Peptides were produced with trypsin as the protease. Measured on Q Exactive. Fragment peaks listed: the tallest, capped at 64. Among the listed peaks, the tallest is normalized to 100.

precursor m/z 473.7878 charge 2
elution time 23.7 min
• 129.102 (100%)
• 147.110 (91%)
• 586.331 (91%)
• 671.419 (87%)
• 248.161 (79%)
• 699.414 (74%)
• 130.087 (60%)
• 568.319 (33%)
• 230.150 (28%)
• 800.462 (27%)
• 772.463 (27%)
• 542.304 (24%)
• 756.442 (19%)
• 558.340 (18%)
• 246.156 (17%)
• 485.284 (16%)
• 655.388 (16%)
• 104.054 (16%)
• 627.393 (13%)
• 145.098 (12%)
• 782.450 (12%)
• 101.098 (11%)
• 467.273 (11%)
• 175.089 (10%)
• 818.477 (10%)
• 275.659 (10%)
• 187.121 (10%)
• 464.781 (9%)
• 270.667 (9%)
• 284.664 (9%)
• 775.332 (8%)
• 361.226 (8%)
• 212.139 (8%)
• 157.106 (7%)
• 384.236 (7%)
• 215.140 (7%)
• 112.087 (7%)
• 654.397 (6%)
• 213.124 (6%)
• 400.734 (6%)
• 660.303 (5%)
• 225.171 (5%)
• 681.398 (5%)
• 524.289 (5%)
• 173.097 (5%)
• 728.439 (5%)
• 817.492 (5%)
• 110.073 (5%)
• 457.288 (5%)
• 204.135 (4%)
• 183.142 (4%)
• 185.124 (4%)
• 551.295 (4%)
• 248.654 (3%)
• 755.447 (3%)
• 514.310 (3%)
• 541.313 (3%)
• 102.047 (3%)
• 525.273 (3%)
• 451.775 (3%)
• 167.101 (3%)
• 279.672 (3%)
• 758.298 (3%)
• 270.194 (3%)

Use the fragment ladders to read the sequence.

Precursor m/z 473.7878, charge 2+, neutral mass 945.561 Da.

b fragments, read from the N-terminus, starting with one proton (1.007):
b2 270.194: +269.187 = possibly L/I + R
b3 384.236: +114.042 = N
b4 485.284: +101.048 = T
b5 586.331: +101.047 = T
b6 699.414: +113.083 = L/I
b7 800.462: +101.048 = T
From the last b ion to the whole peptide (MH+ - H2O): 128.10 = K

Result: {269.187}NTTLTK, incomplete where a mass is shown. Read L as L or I.

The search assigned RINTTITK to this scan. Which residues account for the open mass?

269.187 = RI (calculated 269.185)
The whole peptide comes to 945.561 Da, against 945.561 measured.

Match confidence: very strong, 99%
What each peak is:
- imm R-NH3, 112.087
- y1-H2O, 129.102
- y1-NH3, 130.087
- internal-TI, 215.140
- y2-H2O, 230.150
- y2, 248.161
- b2, 270.194
- b5-H2O^2, 284.664
- b3, 384.236
- b7^2, 400.734
- a4, 457.288
- prec-H2O^2, 464.781
- b4-H2O, 467.273
- b4, 485.284
- a5, 558.340
- b5-H2O, 568.319
- b5, 586.331
- a6, 671.419
- b6-H2O, 681.398
- b6, 699.414
- y7-H2O, 772.463
- b7-H2O, 782.450
- b7, 800.462